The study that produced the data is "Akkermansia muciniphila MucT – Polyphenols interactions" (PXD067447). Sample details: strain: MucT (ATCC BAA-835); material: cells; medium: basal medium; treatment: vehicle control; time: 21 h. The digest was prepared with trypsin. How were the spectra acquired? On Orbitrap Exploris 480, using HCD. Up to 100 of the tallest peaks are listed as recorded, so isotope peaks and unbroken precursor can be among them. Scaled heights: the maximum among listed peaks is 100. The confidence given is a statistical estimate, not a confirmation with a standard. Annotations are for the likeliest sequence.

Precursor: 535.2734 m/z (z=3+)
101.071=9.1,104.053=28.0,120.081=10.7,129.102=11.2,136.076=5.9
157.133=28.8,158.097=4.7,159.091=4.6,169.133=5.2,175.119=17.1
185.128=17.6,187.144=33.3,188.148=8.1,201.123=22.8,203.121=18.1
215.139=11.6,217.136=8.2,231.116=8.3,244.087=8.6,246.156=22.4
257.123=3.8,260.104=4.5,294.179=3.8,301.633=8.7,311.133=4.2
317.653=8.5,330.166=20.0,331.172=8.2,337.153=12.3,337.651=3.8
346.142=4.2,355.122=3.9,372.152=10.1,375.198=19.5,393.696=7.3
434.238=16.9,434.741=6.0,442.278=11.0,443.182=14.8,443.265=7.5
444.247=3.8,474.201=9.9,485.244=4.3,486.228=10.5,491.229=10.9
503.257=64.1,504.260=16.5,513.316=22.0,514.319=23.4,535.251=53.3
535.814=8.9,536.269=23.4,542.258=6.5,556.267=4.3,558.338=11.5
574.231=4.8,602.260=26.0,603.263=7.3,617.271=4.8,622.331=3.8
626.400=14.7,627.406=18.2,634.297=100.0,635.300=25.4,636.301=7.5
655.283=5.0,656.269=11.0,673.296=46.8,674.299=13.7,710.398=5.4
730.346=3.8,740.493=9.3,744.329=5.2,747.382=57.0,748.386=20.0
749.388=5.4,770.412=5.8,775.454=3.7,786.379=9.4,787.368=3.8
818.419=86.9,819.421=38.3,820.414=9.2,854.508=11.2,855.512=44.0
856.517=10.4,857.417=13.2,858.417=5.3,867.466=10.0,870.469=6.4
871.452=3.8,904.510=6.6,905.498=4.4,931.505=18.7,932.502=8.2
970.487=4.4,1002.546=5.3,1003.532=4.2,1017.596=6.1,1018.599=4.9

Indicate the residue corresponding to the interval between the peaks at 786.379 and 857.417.
gap=71.038; residue=alanine (A); residue mass=71.037

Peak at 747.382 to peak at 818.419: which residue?
A gap of 71.037 fits alanine (A), residue mass 71.037.

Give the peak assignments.
y1 +R at 175.119, y2 +A at 246.156, y3 +E at 375.198, y4 +Q at 503.257, y5 +M at 634.297, y5++ at 317.653, y6 +L at 747.382, y7 +A at 818.419, y8 +I at 931.505, y9 +A at 1002.546, b2 +MV at 231.116, b3 +D at 346.142, b4 +Q at 474.201, b5 +Q at 602.260, b6 +A at 673.296, b7 +I at 786.379, b8 +A at 857.417, y4-H2O at 485.244, y4-NH3 at 486.228, y5-NH3 at 617.271, b6-H2O at 655.283, b6-NH3 at 656.269, a2 at 203.121, AI-CO internal at 157.133, AI internal at 185.128, QQ internal at 257.123, MQ internal at 260.104, DQQ internal at 372.152, imm Q at 101.071, imm M at 104.053, y4 M+1 at 504.260, b5 M+1 at 603.263, y5 M+1 at 635.300, y5 M+2 at 636.301, b6 M+1 at 674.299, y6 M+1 at 748.386, y6 M+2 at 749.388, y7 M+1 at 819.421, b8 M+1 at 858.417, y8 M+1 at 932.502

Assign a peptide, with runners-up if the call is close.
MVDQQAIALMQEAR, 90%
Likely co-fragmented peptide: TLDLIAPIGR, charge 2, m/z 534.83; its peaks: b2 at 215.139, b3 at 330.166, y4 at 442.278, y5 at 513.316, y6 at 626.400, y8 at 854.508